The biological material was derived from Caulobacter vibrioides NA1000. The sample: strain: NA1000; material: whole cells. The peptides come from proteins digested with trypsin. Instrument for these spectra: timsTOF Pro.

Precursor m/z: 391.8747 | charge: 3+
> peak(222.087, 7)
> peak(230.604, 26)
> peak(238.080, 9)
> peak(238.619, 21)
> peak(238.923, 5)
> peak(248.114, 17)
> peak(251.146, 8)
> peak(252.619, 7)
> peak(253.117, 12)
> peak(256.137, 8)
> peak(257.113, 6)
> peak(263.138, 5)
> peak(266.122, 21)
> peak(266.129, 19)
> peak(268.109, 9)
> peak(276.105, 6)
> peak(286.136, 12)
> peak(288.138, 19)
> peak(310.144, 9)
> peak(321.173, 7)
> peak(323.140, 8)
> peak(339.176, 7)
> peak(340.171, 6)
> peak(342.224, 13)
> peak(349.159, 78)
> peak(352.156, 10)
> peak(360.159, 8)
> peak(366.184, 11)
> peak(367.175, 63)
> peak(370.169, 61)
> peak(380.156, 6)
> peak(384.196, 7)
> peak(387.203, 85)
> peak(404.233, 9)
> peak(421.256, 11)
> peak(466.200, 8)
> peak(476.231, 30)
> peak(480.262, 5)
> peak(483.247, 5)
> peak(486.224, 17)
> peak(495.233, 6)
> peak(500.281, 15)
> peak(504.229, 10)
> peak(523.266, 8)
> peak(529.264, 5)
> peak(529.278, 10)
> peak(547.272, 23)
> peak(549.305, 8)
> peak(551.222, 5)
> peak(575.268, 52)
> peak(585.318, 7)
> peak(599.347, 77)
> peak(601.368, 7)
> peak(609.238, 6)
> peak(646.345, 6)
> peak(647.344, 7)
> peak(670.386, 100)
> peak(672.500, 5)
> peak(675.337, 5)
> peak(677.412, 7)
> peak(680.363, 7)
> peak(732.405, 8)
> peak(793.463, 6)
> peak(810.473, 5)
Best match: HGATHAVIPDR
Chance of being right: 99%
Chemical formula: C50H80N18O15 | Monoisotopic mass: 1172.6051 Da | Mass error: -2.4 ppm | Intensity explained: 66% | Protein match: UDP-N-acetylglucosamine 1-carboxyvinyltransferase (murA, B8GZB1) | Protein positions: 227-237 | Order taken from the database: H1-A3, P9-R11
Peak labels:
248.114 → b3-H2O
252.619 → b5^2
266.122 → b3
288.138 → b6^2
339.176 → a4
349.159 → b4-H2O
367.175 → b4
370.169 → y3-NH3
387.203 → y3
404.233 → y7^2
421.256 → int(HAVI)
476.231 → a5
483.247 → y4-NH3
486.224 → b5-H2O
500.281 → y4
504.229 → b5
547.272 → a6
575.268 → b6
599.347 → y5
670.386 → y6